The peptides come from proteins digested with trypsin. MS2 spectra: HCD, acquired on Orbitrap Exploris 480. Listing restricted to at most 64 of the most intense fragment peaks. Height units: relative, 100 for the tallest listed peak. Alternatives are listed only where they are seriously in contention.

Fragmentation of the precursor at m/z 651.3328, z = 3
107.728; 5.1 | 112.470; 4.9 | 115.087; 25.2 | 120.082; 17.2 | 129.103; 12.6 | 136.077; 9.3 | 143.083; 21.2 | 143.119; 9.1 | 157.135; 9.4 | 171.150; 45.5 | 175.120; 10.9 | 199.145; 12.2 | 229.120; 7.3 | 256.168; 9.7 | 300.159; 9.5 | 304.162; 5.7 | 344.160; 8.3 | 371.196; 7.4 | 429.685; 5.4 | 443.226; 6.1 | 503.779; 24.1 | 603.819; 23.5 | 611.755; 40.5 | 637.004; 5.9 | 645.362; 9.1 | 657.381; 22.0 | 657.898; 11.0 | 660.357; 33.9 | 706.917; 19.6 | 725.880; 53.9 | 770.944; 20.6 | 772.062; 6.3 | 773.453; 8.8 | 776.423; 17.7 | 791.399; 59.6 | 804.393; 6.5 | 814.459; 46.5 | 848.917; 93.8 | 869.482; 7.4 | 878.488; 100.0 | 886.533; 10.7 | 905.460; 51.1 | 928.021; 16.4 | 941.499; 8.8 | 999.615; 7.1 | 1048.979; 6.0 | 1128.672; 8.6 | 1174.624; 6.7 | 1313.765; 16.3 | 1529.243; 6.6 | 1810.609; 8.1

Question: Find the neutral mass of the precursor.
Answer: It comes to 1950.977 Da, via (m/z − 1.00728) × 3.

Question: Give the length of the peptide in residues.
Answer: The peptide has 17 residues.

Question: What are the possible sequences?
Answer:
- AALDMMLAEGLENVYRR, probability 0.99

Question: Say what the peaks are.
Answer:
115.09: a2
136.08: immonium Y
143.08: b2
175.12: y1
229.12: internal-LD
256.17: b3
300.16: internal-ALD
371.20: b4
503.78: y8++
603.82: y10++
660.36: y11++
725.88: y12++
791.40: y13++
848.92: y14++
905.46: y15++

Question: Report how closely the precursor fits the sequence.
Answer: Theoretical m/z 651.3291; mass error +5.6 ppm.

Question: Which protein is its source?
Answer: Aspartate aminotransferase (SAMN02745219_03141, A0A1M6LFM0, Desulfofundulus thermosubterraneus), residues 250 to 266.

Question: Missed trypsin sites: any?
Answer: The missed-cleavage count is 1, with no cut after R16.